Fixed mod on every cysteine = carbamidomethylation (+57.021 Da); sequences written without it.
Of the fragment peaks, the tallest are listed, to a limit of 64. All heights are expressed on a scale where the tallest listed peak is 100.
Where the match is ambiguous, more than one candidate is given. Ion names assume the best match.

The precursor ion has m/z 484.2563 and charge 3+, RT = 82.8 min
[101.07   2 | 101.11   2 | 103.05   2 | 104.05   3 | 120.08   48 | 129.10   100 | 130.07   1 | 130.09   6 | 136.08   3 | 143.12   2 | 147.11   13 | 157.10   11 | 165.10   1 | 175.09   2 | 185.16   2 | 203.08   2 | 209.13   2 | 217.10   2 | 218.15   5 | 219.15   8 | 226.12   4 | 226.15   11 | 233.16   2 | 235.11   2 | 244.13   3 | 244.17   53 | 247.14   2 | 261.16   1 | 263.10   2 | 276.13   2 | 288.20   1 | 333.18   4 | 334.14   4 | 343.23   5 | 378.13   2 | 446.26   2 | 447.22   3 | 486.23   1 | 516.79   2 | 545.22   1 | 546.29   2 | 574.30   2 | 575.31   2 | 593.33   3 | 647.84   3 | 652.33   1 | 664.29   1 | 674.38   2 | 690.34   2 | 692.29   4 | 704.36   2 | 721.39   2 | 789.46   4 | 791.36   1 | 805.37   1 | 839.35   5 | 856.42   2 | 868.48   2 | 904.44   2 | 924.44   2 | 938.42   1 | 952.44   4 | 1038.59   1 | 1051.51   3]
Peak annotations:
y1 147.11
y2 244.17
y3 343.23
y9²⁺ 516.79
y10²⁺ 574.30
y11²⁺ 647.84
b2 157.10
y1-NH3 130.09
y2-H2O 226.15
a2 129.10
internal-VF-CO 219.15
internal-FI-CO 233.16
internal-FD-CO 235.11
internal-DK 244.13
internal-VF 247.14
internal-FI 261.16
internal-FD 263.10
internal-GEF 334.14
internal-FDD 378.13
internal-GEFI 447.22
immonium K 101.11
immonium F 120.08
Proposed peptide: GVFDDKGEFIVPK
Probability: 99%
Modified residues: none
Backbone bonds with an ion: 6 of 12
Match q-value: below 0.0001
Precursor neutral mass: 1449.747 Da

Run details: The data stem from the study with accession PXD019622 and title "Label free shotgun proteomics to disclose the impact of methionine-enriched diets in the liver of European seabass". The sample analysed here came from Dicentrarchus labrax. Sample conditions: material: liver; time: 85 days of feeding. The protease here was trypsin. The instrument was Q Exactive.